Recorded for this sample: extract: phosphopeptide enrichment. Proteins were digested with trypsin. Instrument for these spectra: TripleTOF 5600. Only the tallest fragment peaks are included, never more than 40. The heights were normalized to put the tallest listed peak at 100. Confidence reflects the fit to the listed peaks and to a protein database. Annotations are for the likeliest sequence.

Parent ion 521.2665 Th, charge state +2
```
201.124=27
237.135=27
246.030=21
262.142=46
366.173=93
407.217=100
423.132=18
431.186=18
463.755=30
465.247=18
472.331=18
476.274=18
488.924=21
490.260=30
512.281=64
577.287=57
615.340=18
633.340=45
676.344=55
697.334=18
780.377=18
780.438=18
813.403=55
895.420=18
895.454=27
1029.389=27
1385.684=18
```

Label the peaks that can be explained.
y2 +DK (262.142), y4 +VE (490.260), y5 +S (577.287), y6 +V (676.344), y7 +H (813.403), y8(2+) +L (463.755), b3 +DLH (366.173), b4 +V (465.247), b7 +SVE (780.377), b8 +D (895.420), b6-H2O (633.340), a2 (201.124), HV internal (237.135)

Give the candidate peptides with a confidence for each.
  DLHVSVEDK [99%]

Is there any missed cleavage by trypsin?
None present.

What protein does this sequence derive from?
Probable ATP-dependent transporter SufC (sufC, P77499), residues 6 to 14.

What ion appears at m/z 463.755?
You are looking at y8(2+) at m/z 463.755, which corresponds to the last 8 residues (LHVSVEDK), charge 2+.